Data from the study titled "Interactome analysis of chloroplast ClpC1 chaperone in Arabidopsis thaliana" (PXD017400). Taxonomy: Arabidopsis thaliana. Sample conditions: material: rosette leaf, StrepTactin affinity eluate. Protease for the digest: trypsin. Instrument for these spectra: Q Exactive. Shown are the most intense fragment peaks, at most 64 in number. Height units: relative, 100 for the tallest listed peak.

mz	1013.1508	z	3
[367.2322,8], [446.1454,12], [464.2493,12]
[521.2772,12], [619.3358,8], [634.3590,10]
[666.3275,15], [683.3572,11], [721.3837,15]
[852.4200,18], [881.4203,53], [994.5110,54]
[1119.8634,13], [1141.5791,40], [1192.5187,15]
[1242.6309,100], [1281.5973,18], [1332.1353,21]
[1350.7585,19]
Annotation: 464.2493 is y4 | 521.2772 is y5 +G | 634.3590 is y6 +I | 721.3837 is y7 +S | 881.4203 is y8 +C[+57.0215] | 994.5110 is y9 +L | 1141.5791 is y10 +F | 1242.6309 is y11 +T | 683.3572 is b7 | 666.3275 is b7-NH3
Best match: AMNPGLVYDITNDDYITFLC[+57.0215]SIGYGPK (confidence 90%)
Modifications: carbamidomethylation on C20 | Formula: C137H205N31O43S2 | Calculated monoisotopic mass: 3036.4249 Da | Intensity explained: 71% | Cleavages seen: 9 of 26 | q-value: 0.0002 | Observed mass: 3036.431 Da | Order not shown by the fragments: A1-V7, Y8-I16, Y24-K27